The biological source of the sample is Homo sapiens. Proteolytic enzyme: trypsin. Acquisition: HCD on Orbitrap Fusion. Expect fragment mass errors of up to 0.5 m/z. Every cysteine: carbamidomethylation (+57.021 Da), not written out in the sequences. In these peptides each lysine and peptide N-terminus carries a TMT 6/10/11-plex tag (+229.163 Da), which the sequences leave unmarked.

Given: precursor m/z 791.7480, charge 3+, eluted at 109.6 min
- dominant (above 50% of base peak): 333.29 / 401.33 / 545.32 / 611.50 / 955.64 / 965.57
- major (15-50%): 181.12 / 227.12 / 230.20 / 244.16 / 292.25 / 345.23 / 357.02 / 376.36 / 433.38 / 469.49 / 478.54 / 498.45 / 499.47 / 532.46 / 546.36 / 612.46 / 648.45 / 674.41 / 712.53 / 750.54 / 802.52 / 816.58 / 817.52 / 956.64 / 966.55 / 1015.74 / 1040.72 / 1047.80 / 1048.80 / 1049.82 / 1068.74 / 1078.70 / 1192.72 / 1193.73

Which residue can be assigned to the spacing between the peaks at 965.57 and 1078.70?
The interval measures 113.13 and matches leucine or isoleucine (L/I), residue mass 113.08.

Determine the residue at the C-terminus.
That is arginine (R).

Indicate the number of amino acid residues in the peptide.
Residue count: 19.

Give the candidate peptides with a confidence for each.
GNPLTQDILNLYQEPDGTR 99%

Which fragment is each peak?
y3 (333.29); b5++ (357.02); b2 (401.33); b7++ (478.54); b3 (498.45); y5 (545.32); y5 isotope (546.36); b4 (611.50); b4 isotope (612.46); b10++ (648.45); y6 (674.41); b5 (712.53); y7 (802.52); b7 (955.64); b7 isotope (956.64); y8 (965.57); y8 isotope (966.55); a8 or b17-H2O++ (1040.72); b8 (1068.74); y9 (1078.70); y10 (1192.72); y10 isotope (1193.73)

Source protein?
CCR4-NOT transcription complex subunit 6 (CNOT6, Q9ULM6), residues 129 to 147.